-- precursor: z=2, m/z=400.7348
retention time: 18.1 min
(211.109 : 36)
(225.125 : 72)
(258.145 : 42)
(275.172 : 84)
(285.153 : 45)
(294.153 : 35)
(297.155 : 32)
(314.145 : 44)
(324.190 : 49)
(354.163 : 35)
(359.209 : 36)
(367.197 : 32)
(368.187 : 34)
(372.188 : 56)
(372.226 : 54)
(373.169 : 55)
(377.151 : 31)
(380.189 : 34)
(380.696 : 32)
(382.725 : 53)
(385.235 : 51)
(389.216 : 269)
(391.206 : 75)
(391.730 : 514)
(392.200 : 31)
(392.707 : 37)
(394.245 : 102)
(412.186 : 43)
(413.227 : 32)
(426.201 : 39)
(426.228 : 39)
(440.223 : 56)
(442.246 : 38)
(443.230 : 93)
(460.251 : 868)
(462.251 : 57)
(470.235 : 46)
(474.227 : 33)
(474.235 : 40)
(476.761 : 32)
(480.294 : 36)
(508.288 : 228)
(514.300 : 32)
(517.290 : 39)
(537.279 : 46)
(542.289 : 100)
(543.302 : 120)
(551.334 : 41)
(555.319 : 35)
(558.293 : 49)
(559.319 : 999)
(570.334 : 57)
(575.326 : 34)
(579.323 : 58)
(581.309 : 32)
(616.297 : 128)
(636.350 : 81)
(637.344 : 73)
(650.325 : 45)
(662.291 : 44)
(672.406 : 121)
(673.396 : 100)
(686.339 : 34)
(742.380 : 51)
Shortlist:
* QIVANAGK | almost certain, 99%
Mods: none
Share of listed intensity explained: 63%
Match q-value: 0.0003
Protein: Chaperonin GroEL (groL, A0AA95HUB2)
Observed mass: 799.455 Da
Order not shown by the fragments: A6-K8
Explained peaks:
(211.109 : 36) "unassigned"
(225.125 : 72) "b2-NH3"
(258.145 : 42) "y3-NH3"
(275.172 : 84) "y3"
(285.153 : 45) "unassigned"
(294.153 : 35) "unassigned"
(297.155 : 32) "unassigned"
(314.145 : 44) "int ANAG"
(324.190 : 49) "b3-NH3"
(354.163 : 35) "unassigned"
(359.209 : 36) "unassigned"
(367.197 : 32) "unassigned"
(368.187 : 34) "unassigned"
(372.188 : 56) "y4-NH3"
(372.226 : 54) "unassigned"
(373.169 : 55) "unassigned"
(377.151 : 31) "unassigned"
(380.189 : 34) "unassigned"
(380.696 : 32) "unassigned"
(382.725 : 53) "unassigned"
(385.235 : 51) "unassigned"
(389.216 : 269) "y4"
(391.206 : 75) "unassigned"
(391.730 : 514) "prec-H2O++"
(392.200 : 31) "unassigned"
(392.707 : 37) "unassigned"
(394.245 : 102) "b4-H2O"
(412.186 : 43) "unassigned"
(413.227 : 32) "unassigned"
(426.201 : 39) "unassigned"
(426.228 : 39) "unassigned"
(440.223 : 56) "unassigned"
(442.246 : 38) "unassigned"
(443.230 : 93) "y5-NH3"
(460.251 : 868) "y5"
(462.251 : 57) "unassigned"
(470.235 : 46) "unassigned"
(474.227 : 33) "unassigned"
(474.235 : 40) "unassigned"
(476.761 : 32) "unassigned"
(480.294 : 36) "unassigned"
(508.288 : 228) "b5-H2O"
(514.300 : 32) "unassigned"
(517.290 : 39) "unassigned"
(537.279 : 46) "unassigned"
(542.289 : 100) "y6-NH3"
(543.302 : 120) "unassigned"
(551.334 : 41) "unassigned"
(555.319 : 35) "unassigned"
(558.293 : 49) "unassigned"
(559.319 : 999) "y6"
(570.334 : 57) "unassigned"
(575.326 : 34) "unassigned"
(579.323 : 58) "b6-H2O"
(581.309 : 32) "unassigned"
(616.297 : 128) "unassigned"
(636.350 : 81) "b7-H2O"
(637.344 : 73) "unassigned"
(650.325 : 45) "unassigned"
(662.291 : 44) "unassigned"
(672.406 : 121) "y7"
(673.396 : 100) "unassigned"
(686.339 : 34) "unassigned"
(742.380 : 51) "unassigned"

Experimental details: The sample analysed here came from Phocaeicola dorei CL02T00C15. Biofilms in SAB+ medium under anaerobic conditions; tryptic digestion; label-free nanoLC (C18 PepSep) coupled to timsTOF Pro in DDA-PASEF mode. Sample details: strain: CL02T00C15; medium: SAB+ broth. Enzyme: trypsin. Instrument used: timsTOF Pro.